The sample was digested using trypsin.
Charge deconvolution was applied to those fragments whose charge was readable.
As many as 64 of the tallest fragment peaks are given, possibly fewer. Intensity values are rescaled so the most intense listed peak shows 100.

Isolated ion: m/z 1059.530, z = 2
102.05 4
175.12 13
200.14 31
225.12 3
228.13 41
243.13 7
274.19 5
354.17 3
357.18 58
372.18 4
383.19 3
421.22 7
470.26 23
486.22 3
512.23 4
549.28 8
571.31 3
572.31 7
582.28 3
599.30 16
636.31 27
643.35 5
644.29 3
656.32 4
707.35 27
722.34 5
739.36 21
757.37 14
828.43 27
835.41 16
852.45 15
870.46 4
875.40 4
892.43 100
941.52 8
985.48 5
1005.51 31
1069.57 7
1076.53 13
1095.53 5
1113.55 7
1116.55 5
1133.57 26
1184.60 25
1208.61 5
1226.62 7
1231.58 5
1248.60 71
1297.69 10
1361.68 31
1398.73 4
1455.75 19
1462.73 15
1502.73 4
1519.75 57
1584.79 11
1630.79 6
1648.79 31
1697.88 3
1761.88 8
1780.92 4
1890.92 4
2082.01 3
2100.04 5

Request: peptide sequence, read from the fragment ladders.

With a charge of 2+, the precursor at m/z 1059.530 amounts to 2117.045 Da as a neutral molecule.

y-ion ladder, read starting at the C-terminus, from H2O plus a proton (19.018):
y1 175.12: +156.10 = R
y2 274.19: +99.07 = V
y3 421.22: +147.03 = M(+15.99)
y4 549.28: +128.06 = Q
y5 636.31: +87.03 = S
y6 707.35: +71.04 = A
y7 835.41: +128.06 = Q
y8 892.43: +57.02 = G
y9 1005.51: +113.08 = L/I
y10 1133.57: +128.06 = Q
y11 1248.60: +115.03 = D
y12 1361.68: +113.08 = L/I
y13 1462.73: +101.05 = T
y14 1519.75: +57.02 = G
y15 1648.79: +129.04 = E
y16 1761.88: +113.09 = L/I
y17 1890.92: +129.04 = E
The last y ion falls 227.13 short of MH+, which corresponds to a gap consistent with A + R, or L/I + N, or Q + V

Starting from a proton (1.007), the b series reads from the N-terminus:
b2 228.13: +227.12 = a gap consistent with A + R, or L/I + N, or Q + V
b3 357.18: +129.05 = E
b4 470.26: +113.08 = L/I
b5 599.30: +129.04 = E
b6 656.32: +57.02 = G
b7 757.37: +101.05 = T
b8 870.46: +113.09 = L/I
b9 985.48: +115.02 = D
b10 1113.55: +128.07 = Q
b11 1226.62: +113.07 = L/I

Sequence with mass gaps: <gap 227.12>ELEGTLDQLGQASQM(ox)VR. L is written for L/I.

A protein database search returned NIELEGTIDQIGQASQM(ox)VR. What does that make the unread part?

227.12: NI, 227.127 by calculation
Its calculated mass is 2117.042 Da, and the precursor gives 2117.045.

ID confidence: 0.99
Peak labels:
175.12 → y(1)
274.19 → y(2)
421.22 → y(3)
549.28 → y(4)
636.31 → y(5)
707.35 → y(6)
835.41 → y(7)
892.43 → y(8)
1005.51 → y(9)
1133.57 → y(10)
1248.60 → y(11)
1361.68 → y(12)
1462.73 → y(13)
1519.75 → y(14)
1648.79 → y(15)
1761.88 → y(16)
1890.92 → y(17)
228.13 → b(2)
357.18 → b(3)
470.26 → b(4)
599.30 → b(5)
656.32 → b(6)
757.37 → b(7)
870.46 → b(8)
985.48 → b(9)
1113.55 → b(10)
1226.62 → b(11)
572.31 → y(5)-CH4SO
643.35 → y(6)-CH4SO
828.43 → y(8)-CH4SO
875.40 → y(8)-NH3
941.52 → y(9)-CH4SO
1069.57 → y(10)-CH4SO
1116.55 → y(10)-NH3
1184.60 → y(11)-CH4SO
1231.58 → y(11)-NH3
1297.69 → y(12)-CH4SO
1398.73 → y(13)-CH4SO
1455.75 → y(14)-CH4SO
1502.73 → y(14)-NH3
1584.79 → y(15)-CH4SO
1630.79 → y(15)-H2O
1697.88 → y(16)-CH4SO
582.28 → b(5)-NH3
739.36 → b(7)-H2O
852.45 → b(8)-H2O
1095.53 → b(10)-H2O
1208.61 → b(11)-H2O
200.14 → a(2)
571.31 → a(5)
225.12 → IE-H2O internal
243.13 → IE internal
354.17 → ELE-H2O internal
372.18 → ELE internal
102.05 → imm(E)